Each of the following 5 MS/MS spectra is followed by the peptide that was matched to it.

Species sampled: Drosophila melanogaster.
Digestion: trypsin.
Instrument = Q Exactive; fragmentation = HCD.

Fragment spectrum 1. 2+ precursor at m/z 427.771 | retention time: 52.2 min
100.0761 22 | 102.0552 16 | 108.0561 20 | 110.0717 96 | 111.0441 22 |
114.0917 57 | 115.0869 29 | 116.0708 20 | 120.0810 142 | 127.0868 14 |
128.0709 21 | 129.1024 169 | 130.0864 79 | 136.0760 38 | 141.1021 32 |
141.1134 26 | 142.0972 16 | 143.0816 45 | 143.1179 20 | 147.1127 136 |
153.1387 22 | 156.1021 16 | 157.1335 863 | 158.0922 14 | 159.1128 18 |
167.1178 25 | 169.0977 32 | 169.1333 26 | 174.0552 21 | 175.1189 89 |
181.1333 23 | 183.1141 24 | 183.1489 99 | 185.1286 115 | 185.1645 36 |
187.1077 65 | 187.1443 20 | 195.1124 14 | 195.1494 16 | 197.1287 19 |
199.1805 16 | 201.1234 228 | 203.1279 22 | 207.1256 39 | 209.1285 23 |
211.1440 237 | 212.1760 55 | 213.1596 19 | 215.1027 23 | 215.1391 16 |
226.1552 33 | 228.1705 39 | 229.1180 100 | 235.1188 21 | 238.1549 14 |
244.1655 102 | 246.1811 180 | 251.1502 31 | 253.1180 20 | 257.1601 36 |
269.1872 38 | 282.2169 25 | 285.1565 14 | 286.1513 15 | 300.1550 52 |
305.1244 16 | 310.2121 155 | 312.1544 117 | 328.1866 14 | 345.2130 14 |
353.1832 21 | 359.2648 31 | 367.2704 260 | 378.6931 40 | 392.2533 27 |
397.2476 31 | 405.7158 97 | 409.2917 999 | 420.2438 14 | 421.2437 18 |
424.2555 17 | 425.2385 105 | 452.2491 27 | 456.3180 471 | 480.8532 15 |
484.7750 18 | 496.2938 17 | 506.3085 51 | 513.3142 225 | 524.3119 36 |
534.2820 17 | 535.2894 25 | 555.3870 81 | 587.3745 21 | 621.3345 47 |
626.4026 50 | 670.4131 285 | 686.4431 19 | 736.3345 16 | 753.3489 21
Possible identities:
1. AIDVPLVK (prob. 0.99)
Fragment ions: y1-H2O (129.1024), y1-NH3 (130.0864), y1 (147.1127), a2 (157.1335), b2-H2O (167.1178), b2 (185.1286), y2-H2O (228.1705), y2 (246.1811), b3 (300.1550), int. VPL (310.2121), int. DVP (312.1544), int. IDV (328.1866), y3 (359.2648), y7^2 (392.2533), int. IDVP (425.2385), y4 (456.3180), y5 (555.3870), y6 (670.4131)

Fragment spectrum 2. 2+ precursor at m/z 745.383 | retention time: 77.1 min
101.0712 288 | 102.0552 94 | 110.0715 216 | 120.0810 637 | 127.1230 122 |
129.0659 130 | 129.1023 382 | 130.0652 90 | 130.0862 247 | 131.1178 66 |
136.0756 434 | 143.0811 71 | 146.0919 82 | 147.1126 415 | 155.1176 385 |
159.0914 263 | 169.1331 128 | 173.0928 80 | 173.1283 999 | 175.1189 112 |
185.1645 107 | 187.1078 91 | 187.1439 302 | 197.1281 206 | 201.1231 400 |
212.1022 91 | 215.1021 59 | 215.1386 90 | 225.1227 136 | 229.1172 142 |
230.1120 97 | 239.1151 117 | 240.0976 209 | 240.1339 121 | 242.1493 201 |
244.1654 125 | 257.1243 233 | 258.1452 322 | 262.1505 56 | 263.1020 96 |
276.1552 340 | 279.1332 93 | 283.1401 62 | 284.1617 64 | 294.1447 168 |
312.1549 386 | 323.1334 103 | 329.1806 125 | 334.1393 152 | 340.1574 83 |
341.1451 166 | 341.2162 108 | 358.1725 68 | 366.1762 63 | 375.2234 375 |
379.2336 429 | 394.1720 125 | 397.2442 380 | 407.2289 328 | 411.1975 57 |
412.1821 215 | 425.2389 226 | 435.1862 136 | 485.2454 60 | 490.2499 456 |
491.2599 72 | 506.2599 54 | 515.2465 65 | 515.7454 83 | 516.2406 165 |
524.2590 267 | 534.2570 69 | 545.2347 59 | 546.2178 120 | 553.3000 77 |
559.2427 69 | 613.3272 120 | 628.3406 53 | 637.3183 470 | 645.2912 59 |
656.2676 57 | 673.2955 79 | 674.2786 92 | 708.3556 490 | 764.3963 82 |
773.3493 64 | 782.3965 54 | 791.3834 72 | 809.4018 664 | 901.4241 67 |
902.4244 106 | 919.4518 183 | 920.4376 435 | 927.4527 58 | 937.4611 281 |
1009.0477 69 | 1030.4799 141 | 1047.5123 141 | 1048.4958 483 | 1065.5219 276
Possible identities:
1. [Gln->pyro-Glu]-QISIQQTAFDVEK (prob. 0.99)
Fragment ions: immonium Q (101.0712), immonium E (102.0552), immonium F (120.0810), y1-H2O (129.1023), y1-NH3 (130.0862), y1 (147.1126), int. TA (173.0928), int. IS-CO (173.1283), int. DV-CO (187.1078), a2 (197.1281), int. IS (201.1231), int. QT-H2O (212.1022), int. DV (215.1021), b2 (225.1227), int. VE (229.1172), int. QT (230.1120), int. IQ (242.1493), int. QQ (257.1243), y2-H2O (258.1452), int. FD (263.1020), y2 (276.1552), a3 (284.1617), b3-H2O (294.1447), b3 (312.1549), int. SIQ (329.1806), int. AFD (334.1393), int. QQT (358.1725), y3 (375.2234), a4 (397.2442), b4-H2O (407.2289), b4 (425.2389), int. TAFD (435.1862), y4 (490.2499), y9-H2O^2 (524.2590), b5 (553.3000), y5 (637.3183), y6 (708.3556), b7-H2O (764.3963), b7 (782.3965), y7 (809.4018), y8-H2O (919.4518), y8-NH3 (920.4376), y8 (937.4611), y9-H2O (1047.5123), y9-NH3 (1048.4958), y9 (1065.5219)

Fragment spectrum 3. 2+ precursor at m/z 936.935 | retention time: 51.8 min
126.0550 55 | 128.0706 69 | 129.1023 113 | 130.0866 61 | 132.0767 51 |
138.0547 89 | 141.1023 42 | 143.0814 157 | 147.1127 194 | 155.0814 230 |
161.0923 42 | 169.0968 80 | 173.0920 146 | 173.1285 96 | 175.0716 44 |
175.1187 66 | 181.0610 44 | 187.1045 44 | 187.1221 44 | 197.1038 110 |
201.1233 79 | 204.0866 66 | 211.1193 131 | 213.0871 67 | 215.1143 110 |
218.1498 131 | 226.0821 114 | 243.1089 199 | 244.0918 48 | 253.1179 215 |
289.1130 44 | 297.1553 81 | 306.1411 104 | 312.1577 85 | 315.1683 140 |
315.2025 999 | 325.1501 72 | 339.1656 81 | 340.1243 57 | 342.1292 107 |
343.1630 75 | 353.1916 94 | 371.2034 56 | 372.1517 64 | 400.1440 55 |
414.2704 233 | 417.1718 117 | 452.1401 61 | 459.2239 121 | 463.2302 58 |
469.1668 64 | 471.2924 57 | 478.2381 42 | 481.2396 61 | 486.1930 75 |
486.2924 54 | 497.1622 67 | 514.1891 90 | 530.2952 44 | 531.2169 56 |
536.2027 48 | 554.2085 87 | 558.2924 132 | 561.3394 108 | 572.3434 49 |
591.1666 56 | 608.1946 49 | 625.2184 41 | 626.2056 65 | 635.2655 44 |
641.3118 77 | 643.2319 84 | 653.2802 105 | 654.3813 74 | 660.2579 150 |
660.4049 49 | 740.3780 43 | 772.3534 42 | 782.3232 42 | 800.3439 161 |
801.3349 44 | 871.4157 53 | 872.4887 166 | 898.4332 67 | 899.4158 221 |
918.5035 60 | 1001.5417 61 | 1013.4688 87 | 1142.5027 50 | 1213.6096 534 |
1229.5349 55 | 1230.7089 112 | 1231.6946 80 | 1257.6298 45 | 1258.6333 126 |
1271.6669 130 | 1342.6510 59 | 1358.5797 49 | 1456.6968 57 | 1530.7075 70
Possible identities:
1. SSNQNEPDEPDVFVPAK (prob. 0.99)
Fragment ions: y1-H2O (129.1023), y1-NH3 (130.0866), y1 (147.1127), b2 (175.0716), y2-NH3 (201.1233), y2 (218.1498), b3 (289.1130), int. PDV (312.1577), y3 (315.2025), int. EPD (342.1292), int. QNE (372.1517), b4-NH3 (400.1440), y4 (414.2704), b4 (417.1718), int. PDVF (459.2239), int. NQNE (486.1930), b5-NH3 (514.1891), b5 (531.2169), int. PDEPD (554.2085), int. PDVFV (558.2924), y5 (561.3394), b6-NH3 (643.2319), int. PDEPDV (653.2802), b6 (660.2579), y6 (660.4049), y8 (872.4887), y11 (1213.6096), y12 (1342.6510), y13 (1456.6968)

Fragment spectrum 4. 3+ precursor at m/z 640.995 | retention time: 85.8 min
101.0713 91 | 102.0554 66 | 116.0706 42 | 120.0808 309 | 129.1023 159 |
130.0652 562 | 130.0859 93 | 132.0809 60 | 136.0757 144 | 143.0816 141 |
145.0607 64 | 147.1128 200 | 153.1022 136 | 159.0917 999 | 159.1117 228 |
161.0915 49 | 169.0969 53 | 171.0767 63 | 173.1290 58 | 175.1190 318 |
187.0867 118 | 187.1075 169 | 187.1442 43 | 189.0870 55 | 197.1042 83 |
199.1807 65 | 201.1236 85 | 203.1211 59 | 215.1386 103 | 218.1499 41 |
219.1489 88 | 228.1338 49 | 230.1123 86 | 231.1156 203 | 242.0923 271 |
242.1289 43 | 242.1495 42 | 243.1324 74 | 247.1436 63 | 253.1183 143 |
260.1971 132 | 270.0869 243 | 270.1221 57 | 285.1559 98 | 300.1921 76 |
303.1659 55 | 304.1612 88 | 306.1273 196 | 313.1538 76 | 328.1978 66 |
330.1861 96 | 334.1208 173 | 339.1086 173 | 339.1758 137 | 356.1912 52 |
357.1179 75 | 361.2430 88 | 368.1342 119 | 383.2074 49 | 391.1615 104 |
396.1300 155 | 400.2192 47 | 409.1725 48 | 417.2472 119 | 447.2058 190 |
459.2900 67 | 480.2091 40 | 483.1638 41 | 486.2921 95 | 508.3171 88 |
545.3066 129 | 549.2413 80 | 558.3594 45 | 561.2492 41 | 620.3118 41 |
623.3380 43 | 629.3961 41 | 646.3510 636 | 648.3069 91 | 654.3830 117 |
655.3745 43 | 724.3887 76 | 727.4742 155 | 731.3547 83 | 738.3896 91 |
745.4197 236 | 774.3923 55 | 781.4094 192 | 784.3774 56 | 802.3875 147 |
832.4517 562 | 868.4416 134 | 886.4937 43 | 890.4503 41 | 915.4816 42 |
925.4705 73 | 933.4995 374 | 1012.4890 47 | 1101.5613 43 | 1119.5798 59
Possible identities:
1. M[Oxidation]WIGGLGAWTSVTQLER (prob. 0.99)
Fragment ions: immonium Q (101.0713), immonium E (102.0554), immonium W (159.0917), y1 (175.1190), int. IGG (228.1338), int. LGA (242.1495), b2-CH4SO (270.1221), int. GGLG (285.1559), y2 (304.1612), a2 (306.1273), b2 (334.1208), b3-CH4SO (383.2074), y3-NH3 (400.2192), y3 (417.2472), b3 (447.2058), y4 (545.3066), b5 (561.2492), y5 (646.3510), b7 (731.3547), b8-CH4SO (738.3896), y6 (745.4197), a8 (774.3923), b8-H2O (784.3774), b8 (802.3875), y7 (832.4517), y8-H2O (915.4816), y8 (933.4995), y9-H2O (1101.5613), y9 (1119.5798)

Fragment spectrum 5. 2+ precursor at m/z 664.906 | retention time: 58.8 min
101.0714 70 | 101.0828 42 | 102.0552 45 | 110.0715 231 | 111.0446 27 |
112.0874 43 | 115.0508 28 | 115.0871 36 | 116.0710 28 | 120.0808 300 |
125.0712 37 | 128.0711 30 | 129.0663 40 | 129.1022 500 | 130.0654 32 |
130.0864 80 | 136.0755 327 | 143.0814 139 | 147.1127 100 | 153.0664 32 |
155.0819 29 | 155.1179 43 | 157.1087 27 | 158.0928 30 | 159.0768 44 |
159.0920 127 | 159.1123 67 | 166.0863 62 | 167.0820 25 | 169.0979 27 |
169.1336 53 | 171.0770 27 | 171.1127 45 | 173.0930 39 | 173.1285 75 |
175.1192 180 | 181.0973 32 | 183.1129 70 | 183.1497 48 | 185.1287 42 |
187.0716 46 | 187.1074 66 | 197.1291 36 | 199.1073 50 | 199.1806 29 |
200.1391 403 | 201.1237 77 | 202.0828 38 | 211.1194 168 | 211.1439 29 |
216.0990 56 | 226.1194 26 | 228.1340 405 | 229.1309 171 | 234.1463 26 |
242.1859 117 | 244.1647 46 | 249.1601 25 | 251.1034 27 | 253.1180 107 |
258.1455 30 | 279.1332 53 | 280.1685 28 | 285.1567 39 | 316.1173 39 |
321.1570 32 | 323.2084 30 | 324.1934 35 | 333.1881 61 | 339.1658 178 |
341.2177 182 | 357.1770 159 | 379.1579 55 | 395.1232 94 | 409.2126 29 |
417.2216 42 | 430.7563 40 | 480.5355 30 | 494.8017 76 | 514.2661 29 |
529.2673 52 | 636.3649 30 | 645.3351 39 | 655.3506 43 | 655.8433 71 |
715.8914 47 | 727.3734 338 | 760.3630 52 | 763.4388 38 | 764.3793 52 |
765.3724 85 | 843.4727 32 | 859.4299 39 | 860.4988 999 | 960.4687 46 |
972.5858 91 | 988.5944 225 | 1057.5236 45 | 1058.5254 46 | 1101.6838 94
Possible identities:
1. NLLKPVLNYVR (prob. 0.98)
Fragment ions: immonium R-NH3 (112.0874), immonium Y (136.0755), y1-H2O (157.1087), y1-NH3 (158.0928), y1 (175.1192), a2 (200.1391), b2 (228.1340), b3-H2O (323.2084), b3-NH3 (324.1934), b3 (341.2177), y7^2 (430.7563), y8^2 (494.8017), y6 (763.4388), y7-NH3 (843.4727), y7 (860.4988), y8 (988.5944), y9 (1101.6838)